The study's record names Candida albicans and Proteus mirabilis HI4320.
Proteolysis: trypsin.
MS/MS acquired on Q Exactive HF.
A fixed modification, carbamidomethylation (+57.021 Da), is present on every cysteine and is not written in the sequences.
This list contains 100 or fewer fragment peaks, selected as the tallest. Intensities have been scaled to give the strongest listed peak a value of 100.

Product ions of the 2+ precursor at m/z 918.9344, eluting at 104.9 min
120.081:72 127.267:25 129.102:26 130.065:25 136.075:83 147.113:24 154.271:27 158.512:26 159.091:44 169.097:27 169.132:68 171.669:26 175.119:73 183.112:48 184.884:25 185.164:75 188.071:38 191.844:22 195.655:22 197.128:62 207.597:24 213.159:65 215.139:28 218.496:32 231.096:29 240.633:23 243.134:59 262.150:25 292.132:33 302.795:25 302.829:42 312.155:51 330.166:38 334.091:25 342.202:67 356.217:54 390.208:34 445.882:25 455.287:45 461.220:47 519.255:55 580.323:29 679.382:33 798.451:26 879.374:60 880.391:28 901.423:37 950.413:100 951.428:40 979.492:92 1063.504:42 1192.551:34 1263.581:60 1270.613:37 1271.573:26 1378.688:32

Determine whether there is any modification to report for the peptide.
Modifications to report: none.

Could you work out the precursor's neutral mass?
With 1.00728 as the proton mass, (m/z − 1.00728) × 2 = 1835.854 Da.

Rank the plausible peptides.
VTELMAEIASASDEQSR [firm, 99%]

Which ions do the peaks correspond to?
y9: 950.413
y1: 175.119
y8: 879.374
y12: 1263.581
y4: 519.255
b3-H2O: 312.155
b2-H2O: 183.112
y10: 1063.504
b3: 330.166
y11: 1192.551
y3: 390.208
y2: 262.150
Probable co-eluting peptide: VLEILYQPEAAGELHR, 2+, precursor 919.49. Ions: b2 213.159, b3 342.202, b4 455.287, y9 979.492, y11 1270.613